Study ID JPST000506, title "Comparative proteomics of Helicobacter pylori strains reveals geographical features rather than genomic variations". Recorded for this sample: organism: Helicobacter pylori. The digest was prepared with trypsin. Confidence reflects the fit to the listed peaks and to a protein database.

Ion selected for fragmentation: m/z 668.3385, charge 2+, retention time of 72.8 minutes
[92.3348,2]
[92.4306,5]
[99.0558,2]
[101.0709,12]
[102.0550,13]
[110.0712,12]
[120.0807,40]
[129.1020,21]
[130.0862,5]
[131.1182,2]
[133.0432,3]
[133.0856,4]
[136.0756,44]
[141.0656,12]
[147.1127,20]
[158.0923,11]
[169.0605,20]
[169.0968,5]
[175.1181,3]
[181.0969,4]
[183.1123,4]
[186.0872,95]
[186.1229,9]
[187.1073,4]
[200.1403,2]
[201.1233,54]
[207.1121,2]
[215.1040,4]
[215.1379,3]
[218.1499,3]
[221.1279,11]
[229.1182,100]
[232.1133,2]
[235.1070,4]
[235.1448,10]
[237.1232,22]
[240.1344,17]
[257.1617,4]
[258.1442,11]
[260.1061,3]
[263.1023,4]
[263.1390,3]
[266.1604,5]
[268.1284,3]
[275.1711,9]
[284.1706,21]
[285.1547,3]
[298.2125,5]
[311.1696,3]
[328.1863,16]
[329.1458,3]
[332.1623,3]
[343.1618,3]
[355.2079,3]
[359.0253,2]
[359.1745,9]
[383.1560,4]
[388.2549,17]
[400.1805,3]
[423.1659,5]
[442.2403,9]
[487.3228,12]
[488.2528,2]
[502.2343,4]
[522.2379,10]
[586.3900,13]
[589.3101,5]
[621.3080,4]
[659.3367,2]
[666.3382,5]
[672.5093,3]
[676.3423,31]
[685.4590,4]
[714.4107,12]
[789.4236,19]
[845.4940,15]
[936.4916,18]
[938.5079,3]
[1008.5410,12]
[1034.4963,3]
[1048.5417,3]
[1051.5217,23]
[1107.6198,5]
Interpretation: ANVDFLSFSAHK
Confidence in the match: very high, 99%
Explained intensity: 41%
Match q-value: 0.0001
Species: Helicobacter pylori
Measured neutral mass: 1334.662 Da
Peaks accounted for: y1 = 147.1127, y2 = 284.1706, y3 = 355.2079, y4 = 442.2403, y5 = 589.3101, y6 = 676.3423, y7 = 789.4236, y8 = 936.4916, y9 = 1051.5217, b2 = 186.0872, b3 = 285.1547, b4 = 400.1805, y1-H2O = 129.1020, y1-NH3 = 130.0862, y2-H2O = 266.1604, b2-NH3 = 169.0605, b3-NH3 = 268.1284, b4-NH3 = 383.1560, b10-H2O = 1034.4963, a2 = 158.0923, a3 = 257.1617, p-H2O^2 = 659.3367, internal NVD = 329.1458, imm(H) = 110.0712, imm(F) = 120.0807